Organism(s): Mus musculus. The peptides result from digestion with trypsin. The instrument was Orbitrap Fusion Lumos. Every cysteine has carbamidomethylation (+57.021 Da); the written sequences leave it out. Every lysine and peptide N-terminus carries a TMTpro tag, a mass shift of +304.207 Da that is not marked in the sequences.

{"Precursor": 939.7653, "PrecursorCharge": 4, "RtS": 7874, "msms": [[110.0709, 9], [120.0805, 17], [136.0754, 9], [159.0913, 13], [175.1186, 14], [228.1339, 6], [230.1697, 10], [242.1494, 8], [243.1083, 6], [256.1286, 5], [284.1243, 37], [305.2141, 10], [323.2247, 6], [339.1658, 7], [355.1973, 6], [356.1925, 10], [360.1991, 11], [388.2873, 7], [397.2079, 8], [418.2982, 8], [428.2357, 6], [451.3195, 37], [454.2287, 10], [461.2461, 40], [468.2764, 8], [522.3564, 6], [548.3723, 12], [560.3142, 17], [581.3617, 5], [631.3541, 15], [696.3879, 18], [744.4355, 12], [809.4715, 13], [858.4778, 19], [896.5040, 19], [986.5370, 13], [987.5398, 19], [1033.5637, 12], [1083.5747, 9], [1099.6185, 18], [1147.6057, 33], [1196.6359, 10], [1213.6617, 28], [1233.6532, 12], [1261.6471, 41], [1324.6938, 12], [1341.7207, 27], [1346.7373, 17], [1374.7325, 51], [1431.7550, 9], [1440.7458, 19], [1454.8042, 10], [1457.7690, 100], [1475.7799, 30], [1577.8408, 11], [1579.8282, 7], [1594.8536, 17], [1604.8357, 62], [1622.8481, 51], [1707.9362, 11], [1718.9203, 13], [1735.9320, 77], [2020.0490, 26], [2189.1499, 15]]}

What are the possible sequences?
  YLDLSHNNLTFLPADIGLLQNLQNLAVTANR | 0.99

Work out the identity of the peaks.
{"110.0709": "Imm-H", "120.0805": "Imm-F", "136.0754": "Imm-Y", "175.1186": "y1", "228.1339": "NL internal", "242.1494": "LQ internal", "243.1083": "QN internal", "284.1243": "PAD internal", "305.2141": "tag ion", "356.1925": "LQN internal", "360.1991": "y3", "397.2079": "LPAD internal", "454.2287": "PADIG internal", "461.2461": "y4", "468.2764": "b1", "560.3142": "y5", "581.3617": "b2", "631.3541": "y6", "696.3879": "b3", "744.4355": "y7", "809.4715": "b4", "858.4778": "y8", "896.5040": "b5", "986.5370": "y9", "1033.5637": "b6", "1099.6185": "y10", "1147.6057": "b7", "1196.6359": "y11-NH3", "1213.6617": "y11", "1233.6532": "a8", "1261.6471": "b8", "1324.6938": "y12-NH3", "1341.7207": "y12", "1346.7373": "a9", "1374.7325": "b9", "1454.8042": "y13", "1457.7690": "b10-H2O", "1475.7799": "b10", "1579.8282": "y29-NH3²⁺", "1594.8536": "a11", "1604.8357": "b11-H2O", "1622.8481": "b11", "1707.9362": "a12", "1718.9203": "b12-NH3", "1735.9320": "b12", "2189.1499": "b17"}

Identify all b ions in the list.
b1, b2, b3, b4, b5, b6, b7, b8, b9, b10, b11, b12 and b17.

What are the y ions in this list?
y1, y3, y4, y5, y6, y7, y8, y9, y10, y11, y12 and y13.